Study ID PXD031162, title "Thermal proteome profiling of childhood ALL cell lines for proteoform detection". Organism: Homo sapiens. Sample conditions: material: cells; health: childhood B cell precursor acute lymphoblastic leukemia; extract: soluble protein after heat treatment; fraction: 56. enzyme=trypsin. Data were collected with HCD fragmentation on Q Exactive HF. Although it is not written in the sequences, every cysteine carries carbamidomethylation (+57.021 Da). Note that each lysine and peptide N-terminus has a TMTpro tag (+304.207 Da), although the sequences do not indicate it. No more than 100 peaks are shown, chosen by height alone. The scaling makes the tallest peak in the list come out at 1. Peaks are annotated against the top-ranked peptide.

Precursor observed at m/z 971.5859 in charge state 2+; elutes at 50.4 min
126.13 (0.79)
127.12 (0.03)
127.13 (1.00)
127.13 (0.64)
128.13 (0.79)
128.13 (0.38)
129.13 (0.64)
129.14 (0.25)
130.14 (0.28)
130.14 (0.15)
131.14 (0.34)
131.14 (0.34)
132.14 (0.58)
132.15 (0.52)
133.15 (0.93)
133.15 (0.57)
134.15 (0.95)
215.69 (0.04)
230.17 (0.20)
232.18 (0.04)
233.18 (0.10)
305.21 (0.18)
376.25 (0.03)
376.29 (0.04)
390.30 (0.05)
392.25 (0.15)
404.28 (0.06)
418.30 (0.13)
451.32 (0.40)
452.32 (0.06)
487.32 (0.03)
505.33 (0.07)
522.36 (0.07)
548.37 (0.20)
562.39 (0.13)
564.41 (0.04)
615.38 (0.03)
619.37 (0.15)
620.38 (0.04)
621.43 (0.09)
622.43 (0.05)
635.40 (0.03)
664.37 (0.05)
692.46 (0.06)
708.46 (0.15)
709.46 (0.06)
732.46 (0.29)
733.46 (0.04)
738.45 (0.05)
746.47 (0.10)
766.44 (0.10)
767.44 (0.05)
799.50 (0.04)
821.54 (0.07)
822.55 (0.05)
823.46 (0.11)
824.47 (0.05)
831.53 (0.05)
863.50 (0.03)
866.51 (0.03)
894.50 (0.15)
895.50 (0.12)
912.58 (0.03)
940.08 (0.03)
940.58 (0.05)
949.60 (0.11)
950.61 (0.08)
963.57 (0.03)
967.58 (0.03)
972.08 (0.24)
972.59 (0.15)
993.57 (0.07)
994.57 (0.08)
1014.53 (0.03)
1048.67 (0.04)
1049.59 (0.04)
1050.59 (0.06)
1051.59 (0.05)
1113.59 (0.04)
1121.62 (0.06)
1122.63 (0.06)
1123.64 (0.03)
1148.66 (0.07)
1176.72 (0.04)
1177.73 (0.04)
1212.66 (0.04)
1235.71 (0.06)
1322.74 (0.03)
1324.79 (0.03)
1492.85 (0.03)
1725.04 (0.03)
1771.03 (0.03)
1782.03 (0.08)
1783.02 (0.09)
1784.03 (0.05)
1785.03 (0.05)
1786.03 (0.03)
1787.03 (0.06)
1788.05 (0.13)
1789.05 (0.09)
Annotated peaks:
mz,ion
451.32,y1 +K
564.41,y2 +I
621.43,y3 +G
708.46,y4 +S
821.54,y5 +L
949.60,y7 +GA
1048.67,y8 +V
1176.72,y10 +GA
392.25,b1 +S
505.33,b2 +L
619.37,b3 +N
766.44,b4 +F
823.46,b5 +G
894.50,b6 +A
993.57,b7 +V
1050.59,b8 +G
1121.62,b9 +A
487.32,b2-H2O
738.45,a4
866.51,a6
305.21,tag ion
126.13,reporter ion
127.12,reporter ion
127.13,reporter ion
127.13,reporter ion
128.13,reporter ion
128.13,reporter ion
129.13,reporter ion
129.14,reporter ion
130.14,reporter ion
130.14,reporter ion
131.14,reporter ion
131.14,reporter ion
132.14,reporter ion
132.15,reporter ion
133.15,reporter ion
133.15,reporter ion
134.15,reporter ion
452.32,y1 13C
620.38,b3 13C
622.43,y3 13C
709.46,y4 13C
767.44,b4 13C
822.55,y5 13C
824.47,b5 13C
895.50,b6 13C
950.61,y7 13C
994.57,b7 13C
1051.59,b8 13C
1122.63,b9 13C
1123.64,b9 13C2
1177.73,y10 13C
Putative peptide: SLNFGAVGALSGIK
How sure: confident, 99%
Mods: only the fixed ones | Calculated mass: 1941.1544 Da | Mass error: +1.4 ppm | Explained intensity: 78% | Cleavages seen: 13 of 13 | Protein's organism: Homo sapiens | Neutral mass: 1941.157 Da